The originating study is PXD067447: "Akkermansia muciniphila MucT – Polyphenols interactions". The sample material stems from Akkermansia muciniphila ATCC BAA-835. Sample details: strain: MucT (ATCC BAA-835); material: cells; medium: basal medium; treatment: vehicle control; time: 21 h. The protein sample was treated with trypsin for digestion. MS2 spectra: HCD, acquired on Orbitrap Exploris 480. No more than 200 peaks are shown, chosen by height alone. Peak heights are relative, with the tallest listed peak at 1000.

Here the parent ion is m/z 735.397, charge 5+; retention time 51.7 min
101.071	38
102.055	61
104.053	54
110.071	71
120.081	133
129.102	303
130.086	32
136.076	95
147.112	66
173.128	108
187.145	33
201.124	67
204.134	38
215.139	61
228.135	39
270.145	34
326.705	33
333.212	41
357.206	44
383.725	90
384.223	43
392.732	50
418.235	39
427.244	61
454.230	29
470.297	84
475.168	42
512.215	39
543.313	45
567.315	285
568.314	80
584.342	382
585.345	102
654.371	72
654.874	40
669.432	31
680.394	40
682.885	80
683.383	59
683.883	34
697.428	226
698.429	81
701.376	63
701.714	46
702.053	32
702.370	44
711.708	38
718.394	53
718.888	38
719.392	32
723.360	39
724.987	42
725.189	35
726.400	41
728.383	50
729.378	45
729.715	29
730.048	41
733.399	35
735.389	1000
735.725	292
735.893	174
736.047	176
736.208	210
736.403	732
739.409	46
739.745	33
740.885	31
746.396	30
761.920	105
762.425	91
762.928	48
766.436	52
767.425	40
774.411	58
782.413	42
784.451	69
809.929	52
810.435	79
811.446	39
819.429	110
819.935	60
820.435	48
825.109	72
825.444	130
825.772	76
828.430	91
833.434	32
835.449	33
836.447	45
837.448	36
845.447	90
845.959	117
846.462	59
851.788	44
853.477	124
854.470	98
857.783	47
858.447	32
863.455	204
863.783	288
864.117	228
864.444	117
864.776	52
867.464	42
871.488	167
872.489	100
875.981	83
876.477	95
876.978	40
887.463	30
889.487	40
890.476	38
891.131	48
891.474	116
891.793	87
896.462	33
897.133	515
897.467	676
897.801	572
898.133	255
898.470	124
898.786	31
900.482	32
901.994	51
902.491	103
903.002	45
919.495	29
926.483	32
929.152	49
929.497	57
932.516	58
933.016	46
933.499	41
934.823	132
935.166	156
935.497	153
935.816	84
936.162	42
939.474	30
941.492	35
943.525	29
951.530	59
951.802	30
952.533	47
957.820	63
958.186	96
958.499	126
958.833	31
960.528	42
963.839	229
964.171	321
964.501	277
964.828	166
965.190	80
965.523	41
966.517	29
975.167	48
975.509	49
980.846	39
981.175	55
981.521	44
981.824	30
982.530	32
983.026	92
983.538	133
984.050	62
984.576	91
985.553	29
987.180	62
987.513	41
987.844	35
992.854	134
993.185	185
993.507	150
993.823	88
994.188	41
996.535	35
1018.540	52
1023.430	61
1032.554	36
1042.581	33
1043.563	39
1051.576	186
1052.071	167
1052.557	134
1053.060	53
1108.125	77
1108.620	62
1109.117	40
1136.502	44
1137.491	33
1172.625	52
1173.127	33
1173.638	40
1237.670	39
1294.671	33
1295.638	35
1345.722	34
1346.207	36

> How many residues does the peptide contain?
Length: 33 residues.

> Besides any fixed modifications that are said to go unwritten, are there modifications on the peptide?
No modification to report.

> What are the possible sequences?
KDLLNISSLTDEEIHTLLDSAGPMKELFTKSVK [confident, 99%]

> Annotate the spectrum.
ion	m/z
E immonium	102.055
M immonium	104.053
H immonium	110.071
F immonium	120.081
y1-H2O	129.102
y1-NH3	130.086
y1	147.112
internal-IS-CO	173.128
internal-LT-CO	187.145
internal-IS	201.124
internal-LT	215.139
internal-LN	228.135
y3	333.212
b7-H2O 2+	383.725
b7-H2O 2+ isotope	384.223
b7 2+	392.732
b8-H2O 2+	427.244
b4	470.297
internal-TDEE	475.168
b10 2+	543.313
b5-NH3	567.315
b5-NH3 isotope	568.314
b5	584.342
b5 isotope	585.345
y11 2+	654.371
y11 2+ isotope	654.874
a6	669.432
b6-NH3	680.394
y12 2+	682.885
y12 2+ isotope	683.383
y12 2+ 2nd isotope	683.883
b6	697.428
b6 isotope	698.429
y19 3+	701.376
y19 3+ isotope	701.714
y19 3+ 2nd isotope	702.053
y13 2+	718.394
p 5+	735.389
internal-PMKELF	746.396
y14 2+	761.920
y14 2+ isotope	762.425
y14 2+ 2nd isotope	762.928
b7-H2O	766.436
b7-NH3	767.425
b7	784.451
y15-H2O 2+	810.435
y15 2+	819.429
y15 2+ isotope	819.935
y15 2+ 2nd isotope	820.435
y22 3+	825.109
y22 3+ isotope	825.444
y22 3+ 2nd isotope	825.772
b8-H2O	853.477
b8-NH3	854.470
y23 3+	863.455
y23 3+ isotope	863.783
y23 3+ 2nd isotope	864.117
y23 3+ 3rd isotope	864.444
y16-NH3 2+	867.464
b8	871.488
b8 isotope	872.489
y16 2+	875.981
y16 2+ isotope	876.477
y16 2+ 2nd isotope	876.978
b16-H2O 2+	896.462
y24 3+	897.133
y24 3+ isotope	897.467
y24 3+ 2nd isotope	897.801
y24 3+ 3rd isotope	898.133
y17 2+	932.516
y17 2+ isotope	933.016
y25 3+	934.823
y25 3+ isotope	935.166
y25 3+ 2nd isotope	935.497
y26 3+	963.839
y26 3+ isotope	964.171
y26 3+ 2nd isotope	964.501
y26 3+ 3rd isotope	964.828
y18 2+	983.026
b9	984.576
y27 3+	992.854
y27 3+ isotope	993.185
b18 2+	1018.540
y19-H2O 2+	1042.581
y19 2+	1051.576
y19 2+ isotope	1052.071
y20 2+	1108.125
y20 2+ isotope	1108.620
y20 2+ 2nd isotope	1109.117
y21 2+	1172.625
y21 2+ isotope	1173.127
y21 2+ 2nd isotope	1173.638
y23 2+	1294.671